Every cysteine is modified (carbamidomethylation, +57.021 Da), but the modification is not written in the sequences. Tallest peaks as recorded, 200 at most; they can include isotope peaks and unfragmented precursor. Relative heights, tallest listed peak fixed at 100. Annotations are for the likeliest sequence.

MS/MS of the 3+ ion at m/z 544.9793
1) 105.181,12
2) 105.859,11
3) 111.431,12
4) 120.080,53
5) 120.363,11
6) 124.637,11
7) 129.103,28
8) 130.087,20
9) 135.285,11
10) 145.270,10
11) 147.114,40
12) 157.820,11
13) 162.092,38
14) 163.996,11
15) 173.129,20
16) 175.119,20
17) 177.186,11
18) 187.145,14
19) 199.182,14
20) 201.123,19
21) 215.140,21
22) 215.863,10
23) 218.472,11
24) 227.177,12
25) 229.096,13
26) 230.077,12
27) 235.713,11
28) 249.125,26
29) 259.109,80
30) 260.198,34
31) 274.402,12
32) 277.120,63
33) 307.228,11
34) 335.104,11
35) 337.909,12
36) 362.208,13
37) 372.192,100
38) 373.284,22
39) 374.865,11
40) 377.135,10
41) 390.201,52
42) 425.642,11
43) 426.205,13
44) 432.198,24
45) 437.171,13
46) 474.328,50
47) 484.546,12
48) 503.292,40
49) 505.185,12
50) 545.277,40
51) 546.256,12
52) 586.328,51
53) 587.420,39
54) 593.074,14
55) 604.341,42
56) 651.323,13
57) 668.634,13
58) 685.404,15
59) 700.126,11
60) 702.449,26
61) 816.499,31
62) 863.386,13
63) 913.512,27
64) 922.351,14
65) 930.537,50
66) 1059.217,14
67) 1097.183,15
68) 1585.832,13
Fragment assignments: {"147.114": "y1", "260.198": "y2", "373.284": "y3", "187.145": "y3²⁺", "474.328": "y4", "587.420": "y5", "702.449": "y6", "816.499": "y7", "930.537": "y8", "277.120": "b2", "390.201": "b3", "503.292": "b4", "604.341": "b5", "129.103": "y1-H2O", "130.087": "y1-NH3", "913.512": "y8-NH3", "259.109": "b2-H2O", "372.192": "b3-H2O", "586.328": "b5-H2O", "685.404": "b6-H2O", "162.092": "a1", "249.125": "a2", "362.208": "a3", "173.129": "SI-CO internal", "199.182": "IL-CO internal", "201.123": "SI internal", "215.140": "LT internal", "227.177": "IL internal", "229.096": "NN internal", "230.077": "ND internal", "120.080": "immonium F"}
Peptide matches:
  (ac)-FSILTVNNDITLLK (firm, 99%)
Mods: acetylation on the N-terminus | Monoisotopic mass: 1631.9134 Da | Precursor error: +1.6 ppm | Intensity explained: 69% | Bond coverage: 12 of 13

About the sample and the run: Species sampled: Homo sapiens. Digestion protease: trypsin. Fragmentation by HCD.